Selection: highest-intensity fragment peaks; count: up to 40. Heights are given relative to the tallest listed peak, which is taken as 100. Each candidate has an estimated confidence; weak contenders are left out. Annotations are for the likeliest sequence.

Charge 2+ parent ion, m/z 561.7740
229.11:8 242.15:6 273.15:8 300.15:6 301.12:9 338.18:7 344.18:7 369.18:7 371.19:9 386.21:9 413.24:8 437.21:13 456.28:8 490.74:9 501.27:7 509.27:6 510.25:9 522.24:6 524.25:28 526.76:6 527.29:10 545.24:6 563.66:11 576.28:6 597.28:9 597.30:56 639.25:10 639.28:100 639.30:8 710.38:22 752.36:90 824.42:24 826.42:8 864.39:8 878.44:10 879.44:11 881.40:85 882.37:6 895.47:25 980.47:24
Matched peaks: 242.15 (b3); 371.19 (b4); 413.24 (int. AVEL); 437.21 (y3); 490.74 (y8^2); 524.25 (y4); 639.28 (y5); 752.36 (y6); 881.40 (y7); 980.47 (y8)
Potential peptides:
#1 AAVELDSFDR [99%]
Chemical formula: C48H75N13O18; Monoisotopic mass: 1121.5353 Da; Error: -1.7 ppm; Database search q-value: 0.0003; From protein: AsnC-family transcriptional regulator (CCNA_03688, A0A0H3CFN2); Protein positions: 4-13; Neutral mass: 1121.533 Da
Probably co-isolated: DLANLSATYR, 2+, precursor 562.29. Ions: 300.15 (b3); 338.18 (y2); 597.30 (y5); 710.38 (y6); 824.42 (y7); 895.47 (y8)

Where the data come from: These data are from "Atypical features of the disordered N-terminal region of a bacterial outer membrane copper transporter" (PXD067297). Organism: Caulobacter vibrioides NA1000. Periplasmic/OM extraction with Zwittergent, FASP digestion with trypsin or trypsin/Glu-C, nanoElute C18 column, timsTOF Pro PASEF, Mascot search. The proteins had been digested by trypsin. Recorded on timsTOF Pro.